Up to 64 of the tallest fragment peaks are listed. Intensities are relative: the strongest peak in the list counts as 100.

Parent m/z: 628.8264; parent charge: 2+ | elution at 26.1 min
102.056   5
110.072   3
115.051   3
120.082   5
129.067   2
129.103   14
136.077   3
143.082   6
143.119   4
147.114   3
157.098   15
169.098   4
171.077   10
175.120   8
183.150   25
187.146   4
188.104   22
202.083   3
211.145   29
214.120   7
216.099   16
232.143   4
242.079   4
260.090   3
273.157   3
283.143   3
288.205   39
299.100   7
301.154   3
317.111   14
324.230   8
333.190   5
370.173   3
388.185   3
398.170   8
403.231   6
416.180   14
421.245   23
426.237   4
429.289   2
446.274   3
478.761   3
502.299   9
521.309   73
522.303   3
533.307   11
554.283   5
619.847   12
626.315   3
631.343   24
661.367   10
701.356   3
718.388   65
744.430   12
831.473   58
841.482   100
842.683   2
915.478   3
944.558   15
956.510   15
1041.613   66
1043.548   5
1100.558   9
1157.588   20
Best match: VGGSDPIEVDIR
Assignment confidence: 0.90
Modified residues: none
Chemical formula: C53H89N15O20
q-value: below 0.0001
Source protein: Sigma-54-dependent Fis family transcriptional regulator (C3Y92_19785, A0A4P6HPX4)
Residues: 267-278
Assignments: 102.056 [E immonium], 129.103 [a2+], 157.098 [b2+], 175.120 [y1+], 202.083 [internal GGS], 214.120 [b3+], 242.079 [internal GSD-H2O], 260.090 [internal GSD], 273.157 [a4+], 283.143 [b4-H2O+], 288.205 [y2+], 301.154 [b4+], 317.111 [internal GGSD], 388.185 [a5+], 398.170 [b5-H2O+], 403.231 [y3+], 416.180 [b5+], 421.245 [y7++], 478.761 [y8++], 502.299 [y4+], 554.283 [internal PIEVD], 626.315 [b7+], 631.343 [y5+], 744.430 [y6+], 841.482 [y7+], 956.510 [y8+], 1043.548 [y9+], 1100.558 [y10+], 1157.588 [y11+]

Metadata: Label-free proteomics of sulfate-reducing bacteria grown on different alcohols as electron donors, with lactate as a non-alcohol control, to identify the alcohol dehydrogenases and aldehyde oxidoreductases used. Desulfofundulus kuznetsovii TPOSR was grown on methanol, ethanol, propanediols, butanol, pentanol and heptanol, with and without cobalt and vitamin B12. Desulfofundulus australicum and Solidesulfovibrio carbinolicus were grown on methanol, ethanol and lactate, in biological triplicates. Sample conditions: material: cells; genotype: wild type; treatment: electron donor: methanol; dose: 20 mM; medium: sulfate basal medium with cobalt and vitamin B12; time: mid-exponential phase. For digestion, trypsin was used. Fragment spectra were generated by HCD and measured on Orbitrap Exploris 480.